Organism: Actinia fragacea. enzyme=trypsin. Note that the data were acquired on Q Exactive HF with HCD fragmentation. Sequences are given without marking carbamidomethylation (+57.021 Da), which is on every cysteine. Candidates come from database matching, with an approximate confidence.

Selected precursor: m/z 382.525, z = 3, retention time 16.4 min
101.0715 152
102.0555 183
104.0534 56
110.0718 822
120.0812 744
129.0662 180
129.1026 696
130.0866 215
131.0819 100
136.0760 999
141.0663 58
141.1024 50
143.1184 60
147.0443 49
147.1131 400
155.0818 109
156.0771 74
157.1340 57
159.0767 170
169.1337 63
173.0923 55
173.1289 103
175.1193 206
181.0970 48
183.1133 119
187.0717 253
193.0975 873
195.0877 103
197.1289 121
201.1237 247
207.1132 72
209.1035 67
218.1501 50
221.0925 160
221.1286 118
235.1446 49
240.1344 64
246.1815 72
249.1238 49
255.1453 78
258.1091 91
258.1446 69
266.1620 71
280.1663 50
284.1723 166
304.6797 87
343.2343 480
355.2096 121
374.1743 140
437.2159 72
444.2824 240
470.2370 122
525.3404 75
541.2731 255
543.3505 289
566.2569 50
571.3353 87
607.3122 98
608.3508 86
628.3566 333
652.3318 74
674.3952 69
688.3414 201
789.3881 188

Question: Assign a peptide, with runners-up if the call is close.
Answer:
1. AGEVTFADAHK 99%

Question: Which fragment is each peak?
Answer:
  101.07 a2
  102.06 imm(E)
  110.07 imm(H)
  120.08 imm(F)
  129.07 b2
  129.10 y1-H2O
  130.09 y1-NH3
  147.11 y1
  258.11 b3
  266.16 y2-H2O
  284.17 y2
  355.21 y3
  470.24 y4
  541.27 y5
  688.34 y6
  789.39 y7

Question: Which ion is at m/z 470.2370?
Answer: The ion at m/z 470.2370 is y4, corresponding to the last 4 residues (DAHK), charge 1+.

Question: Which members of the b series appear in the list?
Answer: b2 and b3.

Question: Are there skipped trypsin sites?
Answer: Count: 0.

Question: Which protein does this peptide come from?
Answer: Serine/arginine-rich splicing factor 5-like (LOC116291321, A0A6P8HF34, Actinia tenebrosa), residues 133 to 143.